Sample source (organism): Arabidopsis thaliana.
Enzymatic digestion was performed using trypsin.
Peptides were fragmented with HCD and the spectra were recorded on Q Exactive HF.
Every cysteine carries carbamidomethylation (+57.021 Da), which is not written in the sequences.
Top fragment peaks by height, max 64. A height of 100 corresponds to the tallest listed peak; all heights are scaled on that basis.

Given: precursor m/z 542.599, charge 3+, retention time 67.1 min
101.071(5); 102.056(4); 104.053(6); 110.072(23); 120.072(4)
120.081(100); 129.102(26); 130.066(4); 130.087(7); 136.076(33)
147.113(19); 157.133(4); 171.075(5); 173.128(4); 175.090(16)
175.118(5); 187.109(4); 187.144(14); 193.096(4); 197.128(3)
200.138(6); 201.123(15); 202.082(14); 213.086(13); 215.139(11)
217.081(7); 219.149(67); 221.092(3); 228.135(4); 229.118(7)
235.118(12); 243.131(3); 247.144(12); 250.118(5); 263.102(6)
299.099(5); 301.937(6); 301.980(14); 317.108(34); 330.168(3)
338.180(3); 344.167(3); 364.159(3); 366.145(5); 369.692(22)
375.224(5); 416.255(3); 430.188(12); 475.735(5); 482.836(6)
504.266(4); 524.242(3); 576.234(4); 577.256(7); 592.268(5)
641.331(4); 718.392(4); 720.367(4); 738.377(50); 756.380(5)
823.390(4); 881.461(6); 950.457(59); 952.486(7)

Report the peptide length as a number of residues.
A total of 14 residues.

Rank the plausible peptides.
- VFDSNLPDPHELDK (prob. 99%)

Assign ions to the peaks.
immonium E: 102.06
immonium H: 110.07
immonium F: 120.08
y1-18: 129.10
y1-17: 130.09
y1: 147.11
internal NL-28: 200.14
internal LD-28: 201.12
internal SN: 202.08
internal PD: 213.09
a2: 219.15
internal NL: 228.14
internal LD: 229.12
internal PH: 235.12
b2: 247.14
internal FD: 263.10
internal DSN-18: 299.10
internal DSN: 317.11
internal PHE: 364.16
y6^2+: 369.69
y3: 375.22
y8^2+: 475.74
y4: 504.27
internal PHELD: 592.27
y5: 641.33
y6-18: 720.37
y6: 738.38
y8: 950.46

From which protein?
Protein EMSY-LIKE 2 (EML2, Q9FG29), residues 258 to 271; it is shared, with other genes numbering 1.